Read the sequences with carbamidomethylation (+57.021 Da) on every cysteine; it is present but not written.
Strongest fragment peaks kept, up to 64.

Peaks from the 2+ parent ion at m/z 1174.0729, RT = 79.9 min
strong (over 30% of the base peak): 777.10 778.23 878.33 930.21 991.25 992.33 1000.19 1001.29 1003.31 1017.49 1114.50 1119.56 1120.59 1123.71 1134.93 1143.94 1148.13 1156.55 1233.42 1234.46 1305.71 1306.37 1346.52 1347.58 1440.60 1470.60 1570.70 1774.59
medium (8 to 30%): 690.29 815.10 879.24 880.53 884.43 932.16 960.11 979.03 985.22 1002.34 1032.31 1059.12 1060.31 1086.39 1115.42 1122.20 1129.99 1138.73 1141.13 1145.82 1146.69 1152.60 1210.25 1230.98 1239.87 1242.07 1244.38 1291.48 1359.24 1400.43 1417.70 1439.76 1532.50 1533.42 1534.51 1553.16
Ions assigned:
m/z 690.29: y6
m/z 777.10: y7
m/z 778.23: y7 iso1
m/z 815.10: b8
m/z 878.33: y8
m/z 879.24: y8 iso1
m/z 930.21: b9
m/z 991.25: y9
m/z 1001.29: b10
m/z 1032.31: y19(2+)
m/z 1086.39: a11
m/z 1114.50: b11
m/z 1115.42: b11 iso1
m/z 1119.56: y10
m/z 1120.59: y10 iso1
m/z 1233.42: y11
m/z 1346.52: y12
m/z 1347.58: y12 iso1
m/z 1417.70: y13
m/z 1532.50: y14
m/z 1570.70: b15
Rank 1: VLAMEAEADALNQLTSDELEGK [0.90]
Theoretical neutral mass: 2346.1261 Da; Intensity explained: 38%; Cleavages seen: 10 of 21

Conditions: For digestion, trypsin was used. Fragmentation by CID. Fragments were measured at unit resolution, so match them within 0.5 m/z.